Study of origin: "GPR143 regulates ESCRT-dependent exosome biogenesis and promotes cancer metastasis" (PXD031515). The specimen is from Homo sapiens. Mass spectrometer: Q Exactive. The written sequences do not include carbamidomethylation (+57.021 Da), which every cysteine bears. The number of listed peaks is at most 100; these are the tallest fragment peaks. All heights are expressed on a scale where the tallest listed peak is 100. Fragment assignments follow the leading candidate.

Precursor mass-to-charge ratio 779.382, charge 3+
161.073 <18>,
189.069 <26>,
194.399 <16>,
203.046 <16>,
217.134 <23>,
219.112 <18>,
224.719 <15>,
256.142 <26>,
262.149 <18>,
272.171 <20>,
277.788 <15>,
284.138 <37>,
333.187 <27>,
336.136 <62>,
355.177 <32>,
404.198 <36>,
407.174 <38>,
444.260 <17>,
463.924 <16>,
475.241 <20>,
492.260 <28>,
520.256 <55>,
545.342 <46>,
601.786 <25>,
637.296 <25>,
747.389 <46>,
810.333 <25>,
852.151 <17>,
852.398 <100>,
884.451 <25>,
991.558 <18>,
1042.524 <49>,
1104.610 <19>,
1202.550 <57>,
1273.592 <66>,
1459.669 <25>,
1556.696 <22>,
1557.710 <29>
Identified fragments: 262.149 is y2 +SR; 333.187 is y3 +A; 545.342 is y5 +VL; 747.389 is y7 +SD; 884.451 is y8 +H; 1042.524 is y10 +GT; 1202.550 is y11 +C; 601.786 is y11++; 1273.592 is y12 +A; 637.296 is y12++; 1459.669 is y13 +W; 852.398 is y15++ +FP; 189.069 is b2 +GM; 336.136 is b3 +F; 407.174 is b4 +A; 520.256 is b5 +L; 161.073 is a2; 492.260 is a5; 219.112 is int FA; 256.142 is int PW-CO; 284.138 is int PW; 355.177 is int PWA
Leading candidate: GMFALLFPWACGTHSDVLASR [99%]
Mods: only the fixed ones; Formula: C106H158N28O28S2; Matched intensity: 72%; Bonds covered: 14 of 20; Protein: TBC1 domain family member 9 (TBC1D9, Q6ZT07); Residues: 873-893; Protein's organism: Homo sapiens